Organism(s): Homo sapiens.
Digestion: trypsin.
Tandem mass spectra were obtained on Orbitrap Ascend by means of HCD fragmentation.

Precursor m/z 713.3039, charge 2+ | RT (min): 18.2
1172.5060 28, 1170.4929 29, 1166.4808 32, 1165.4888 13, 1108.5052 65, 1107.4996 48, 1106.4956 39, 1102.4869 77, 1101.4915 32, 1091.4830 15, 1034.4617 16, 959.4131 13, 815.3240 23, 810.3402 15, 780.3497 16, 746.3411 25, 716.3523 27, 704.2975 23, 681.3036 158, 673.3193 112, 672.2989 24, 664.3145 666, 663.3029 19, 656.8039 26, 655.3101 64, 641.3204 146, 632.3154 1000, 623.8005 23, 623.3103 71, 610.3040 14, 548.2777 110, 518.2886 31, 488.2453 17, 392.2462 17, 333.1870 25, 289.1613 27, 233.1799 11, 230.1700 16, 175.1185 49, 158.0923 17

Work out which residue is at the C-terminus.
Arginine (R).

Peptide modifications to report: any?
Yes, the following: a TMTpro tag on the N-terminus, phosphorylation on S3 and oxidation on M4.

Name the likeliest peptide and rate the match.
1) (+304.21)-SGS(+79.97)M(+15.99)DNTSAR (prob. 95%)
2) (+304.21)-S(+79.97)GSM(+15.99)DNTSAR (prob. 5%)
The peaks do not settle the modification site.

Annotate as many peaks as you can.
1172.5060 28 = ?, 1170.4929 29 = ?, 1166.4808 32 = ?, 1165.4888 13 = ?, 1108.5052 65 = ?, 1107.4996 48 = ?, 1106.4956 39 = ?, 1102.4869 77 = ?, 1101.4915 32 = ?, 1091.4830 15 = ?, 1034.4617 16 = ?, 959.4131 13 = ?, 815.3240 23 = ?, 810.3402 15 = y7, 780.3497 16 = b5-98, 746.3411 25 = y7-64, 716.3523 27 = ?, 704.2975 23 = parent-18^2+, 681.3036 158 = parent-64^2+, 673.3193 112 = ?, 672.2989 24 = ?, 664.3145 666 = parent-98^2+, 663.3029 19 = y6, 656.8039 26 = ?, 655.3101 64 = ?, 641.3204 146 = ?, 632.3154 1000 = ?, 623.8005 23 = ?, 623.3103 71 = ?, 610.3040 14 = ?, 548.2777 110 = y5, 518.2886 31 = b3-98, 488.2453 17 = ?, 392.2462 17 = b1, 333.1870 25 = y3, 289.1613 27 = ?, 233.1799 11 = ?, 230.1700 16 = ?, 175.1185 49 = y1, 158.0923 17 = y1-17

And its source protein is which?
Protein Shroom3 (SHROOM3, Q8TF72), residues 283 to 292.

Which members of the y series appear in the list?
y1, y3, y5, y6 and y7.